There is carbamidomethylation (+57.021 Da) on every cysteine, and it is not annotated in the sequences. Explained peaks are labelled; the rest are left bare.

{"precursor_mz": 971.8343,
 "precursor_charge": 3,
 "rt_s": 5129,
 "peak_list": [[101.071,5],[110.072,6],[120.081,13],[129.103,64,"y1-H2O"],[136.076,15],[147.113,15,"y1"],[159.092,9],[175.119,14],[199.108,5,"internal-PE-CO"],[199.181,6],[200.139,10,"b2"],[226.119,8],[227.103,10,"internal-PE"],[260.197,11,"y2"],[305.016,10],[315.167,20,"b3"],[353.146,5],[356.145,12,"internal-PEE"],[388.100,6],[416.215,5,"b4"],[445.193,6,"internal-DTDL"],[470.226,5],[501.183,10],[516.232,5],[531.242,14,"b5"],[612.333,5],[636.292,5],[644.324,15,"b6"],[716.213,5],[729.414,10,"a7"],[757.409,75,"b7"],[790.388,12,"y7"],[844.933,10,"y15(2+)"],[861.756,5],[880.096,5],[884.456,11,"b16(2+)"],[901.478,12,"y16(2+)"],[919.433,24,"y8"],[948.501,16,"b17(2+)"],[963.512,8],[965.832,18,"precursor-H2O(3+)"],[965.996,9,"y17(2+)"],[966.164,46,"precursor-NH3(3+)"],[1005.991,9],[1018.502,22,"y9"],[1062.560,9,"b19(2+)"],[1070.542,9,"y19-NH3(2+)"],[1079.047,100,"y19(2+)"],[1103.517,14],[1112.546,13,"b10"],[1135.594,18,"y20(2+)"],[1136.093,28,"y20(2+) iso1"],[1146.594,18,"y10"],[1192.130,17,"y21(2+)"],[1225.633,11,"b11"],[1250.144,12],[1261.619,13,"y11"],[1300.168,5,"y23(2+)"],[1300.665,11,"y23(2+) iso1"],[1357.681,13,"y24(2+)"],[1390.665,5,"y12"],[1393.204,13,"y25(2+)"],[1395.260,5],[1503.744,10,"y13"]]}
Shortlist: {"KADTDLLPEEIGKLEDKVECANNALK": "very high"}
Modifications: only the fixed ones
Matched intensity: 80%
Bonds covered: 19 of 25
Observed mass: 2912.481 Da
Order not fixed by the main ion series: P8-E9, G12-K13, C20-A24

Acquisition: Material from Homo sapiens was analysed. Recorded for this sample: material: kidney tissue; method: LC-MS/MS, Q Exactive HF. Digested with trypsin. The peptide ions were fragmented by HCD.